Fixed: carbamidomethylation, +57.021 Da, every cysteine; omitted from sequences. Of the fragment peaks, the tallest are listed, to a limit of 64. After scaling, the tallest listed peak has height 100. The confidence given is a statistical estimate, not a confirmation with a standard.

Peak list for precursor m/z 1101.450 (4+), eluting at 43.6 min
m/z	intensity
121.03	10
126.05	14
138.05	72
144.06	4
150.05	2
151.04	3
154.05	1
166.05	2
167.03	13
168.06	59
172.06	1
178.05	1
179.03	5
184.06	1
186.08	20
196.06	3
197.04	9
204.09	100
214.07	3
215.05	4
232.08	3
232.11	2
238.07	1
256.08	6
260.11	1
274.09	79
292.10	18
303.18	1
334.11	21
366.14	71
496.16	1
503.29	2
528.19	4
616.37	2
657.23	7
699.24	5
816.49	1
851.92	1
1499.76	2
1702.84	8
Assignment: CVYN[Glycan:HexNAc6Hex5NeuAc3]FSILTVQR isolated at M+1 - 90%
Chemical formula: C178H285N27O98S | Share of listed intensity explained: 80% | Bond coverage: 5 of 11 | Protein: Lipocalin/cytosolic fatty-acid binding domain-containing protein (LOC100050100, A0A9L0RPN5) | Position in protein: 90-101 | Taxon: Equus caballus | Observed mass: 4401.771 Da (M+1 peak) | Stretches of unproven order: C1-V2, Y3-F5, S6-I7, T9-V10, Q11-R12
Assigned peaks: 138.05: ox HexNAc fragment, 144.06: ox HexNAc fragment, 168.06: ox HexNAc-2H2O, 186.08: ox HexNAc-H2O, 204.09: ox HexNAc, 232.11: a2, 260.11: b2, 274.09: ox NeuAc-H2O, 292.10: ox NeuAc, 303.18: y2, 366.14: ox HexHexNAc, 503.29: y4, 528.19: ox Hex2HexNAc, 616.37: y5, 657.23: ox HexHexNAcNeuAc, 816.49: y7, 851.92: Y1^2, 1499.76: Y0, 1702.84: Y1

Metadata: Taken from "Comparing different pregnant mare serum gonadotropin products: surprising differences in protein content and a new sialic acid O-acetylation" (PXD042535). Taxon: Equus caballus. The sample: material: pregnant mare serum gonadotropin product; product: company B. Protease: trypsin. The data come from Q Exactive.